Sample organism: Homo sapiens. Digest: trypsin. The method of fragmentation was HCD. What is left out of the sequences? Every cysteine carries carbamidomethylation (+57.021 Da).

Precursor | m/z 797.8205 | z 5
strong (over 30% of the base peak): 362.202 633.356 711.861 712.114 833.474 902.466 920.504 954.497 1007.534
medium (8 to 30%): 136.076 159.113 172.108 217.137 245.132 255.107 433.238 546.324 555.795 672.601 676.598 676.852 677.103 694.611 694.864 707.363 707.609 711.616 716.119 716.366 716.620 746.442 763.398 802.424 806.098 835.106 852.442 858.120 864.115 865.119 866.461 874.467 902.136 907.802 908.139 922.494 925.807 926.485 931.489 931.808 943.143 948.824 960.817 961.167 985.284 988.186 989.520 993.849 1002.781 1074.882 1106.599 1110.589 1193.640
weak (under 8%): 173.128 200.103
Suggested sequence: QAFNATAVVRHMRKLHLGSSLDSSNASVSSSLSLASQK, probability 0.90
Mods: none
Calculated monoisotopic mass: 3984.0599 Da
Bond coverage: 14 of 37
Protein match: Calcium/calmodulin-dependent protein kinase type 1D (CAMK1D, Q8IU85)
Precursor neutral mass: 3984.066 Da
Order not fixed by the main ion series: Q1-A2, F3-V9, R10-R13, K14-N25, S36-K38
Matched peaks: a_2 172.108 | b_2 200.103 | y_3 362.202 | y_4 433.238 | y_5 546.324 | y_6 633.356 | y_7 746.442 | y_8 833.474 | y_25^3+ 835.106 | b_9 902.466 | b_25^3+ 907.802 | b_25^3+ 13C 908.139 | y_9 920.504 | b_16-NH3^2+ 922.494 | b_26^3+ 931.489 | y_10-H2O 989.520 | y_10 1007.534 | y_11 1106.599 | y_12 1193.640